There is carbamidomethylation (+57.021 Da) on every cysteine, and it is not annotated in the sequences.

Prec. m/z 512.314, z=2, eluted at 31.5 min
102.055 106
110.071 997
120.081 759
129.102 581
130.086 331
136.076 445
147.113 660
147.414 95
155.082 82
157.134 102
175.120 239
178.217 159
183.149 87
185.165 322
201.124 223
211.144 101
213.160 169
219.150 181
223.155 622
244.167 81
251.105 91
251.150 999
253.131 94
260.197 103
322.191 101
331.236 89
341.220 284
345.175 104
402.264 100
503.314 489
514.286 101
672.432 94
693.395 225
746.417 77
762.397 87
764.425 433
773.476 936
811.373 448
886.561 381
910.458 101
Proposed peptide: HLTLVEAIK - secure, 99%
Modifications: none; Intensity explained: 65%; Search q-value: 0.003; Order taken from the database: L4-E6
Matched peaks:
102.055	immonium E
110.071	immonium H
129.102	y1-18
130.086	y1-17
147.113	y1
185.165	int. LV-28
213.160	int. LV
223.155	a2
251.150	b2
260.197	y2
331.236	y3
503.314	p-18^2+
672.432	y6
693.395	b6
746.417	b7-18
764.425	b7
773.476	y7
886.561	y8

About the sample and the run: The sample: run type: standard; material: synthetic tryptic peptide pool. Data were collected with HCD fragmentation on Orbitrap Fusion ETD. These are synthetic peptides, not a digest.